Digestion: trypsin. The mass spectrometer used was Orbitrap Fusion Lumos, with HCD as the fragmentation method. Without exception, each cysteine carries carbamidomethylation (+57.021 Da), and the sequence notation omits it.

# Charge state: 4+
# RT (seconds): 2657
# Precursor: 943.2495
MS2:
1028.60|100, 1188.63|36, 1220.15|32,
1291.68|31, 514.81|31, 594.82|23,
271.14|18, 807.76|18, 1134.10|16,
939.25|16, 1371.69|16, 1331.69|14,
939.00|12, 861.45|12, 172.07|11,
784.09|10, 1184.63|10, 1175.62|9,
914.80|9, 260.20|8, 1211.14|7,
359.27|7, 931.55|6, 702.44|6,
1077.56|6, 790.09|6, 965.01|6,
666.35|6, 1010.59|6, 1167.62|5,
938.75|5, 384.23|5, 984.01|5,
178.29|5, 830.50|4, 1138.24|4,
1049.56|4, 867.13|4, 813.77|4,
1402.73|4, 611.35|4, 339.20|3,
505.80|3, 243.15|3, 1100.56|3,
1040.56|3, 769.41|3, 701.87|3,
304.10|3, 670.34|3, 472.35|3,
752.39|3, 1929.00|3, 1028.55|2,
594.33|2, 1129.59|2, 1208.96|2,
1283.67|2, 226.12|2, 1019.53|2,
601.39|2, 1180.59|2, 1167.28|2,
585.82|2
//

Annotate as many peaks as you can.
y2: 260.20
y3: 359.27
y4: 472.35
y5: 601.39
y6: 702.44
y7: 830.50
y8: 931.55
y9: 1028.60
y9++: 514.81
y10: 1188.63
y10++: 594.82
y11: 1331.69
y11++: 666.35
y12: 1402.73
y12++: 701.87
y13++: 752.39
y31+++: 1129.59
y32+++: 1167.28
b2: 172.07
b3: 271.14
b4: 384.23
b6: 611.35
b18: 1929.00
b18++: 965.01
b21++: 1077.56
b22++: 1134.10
b23++: 1184.63
b23+++: 790.09
b24++: 1220.15
b24+++: 813.77
b25++: 1291.68
b25+++: 861.45
b26++: 1371.69
b26+++: 914.80
y9-H2O: 1010.59
y9-H2O++: 505.80
y10-H2O++: 585.82
b6-NH3: 594.33
b23-H2O++: 1175.62
b24-H2O++: 1211.14
a3: 243.15
p-H2O++++: 938.75
p-NH3++++: 939.00
internal PAG: 226.12
internal E(+14.02)C: 304.10
internal QLP: 339.20
internal PTQTEI: 670.34
p-NH3++++ 13C: 939.25
y32+++ 13C: 1167.62

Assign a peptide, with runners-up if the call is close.
GNVINLSLGFSHPVDHQLPAGITAE(+14.02)CPTQTEIVLK
Posterior probability: 90%

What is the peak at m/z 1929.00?
m/z: 1929.00 | Ion: b18 | Description: the first 18 residues (GNVINLSLGFSHPVDHQL), charge 1+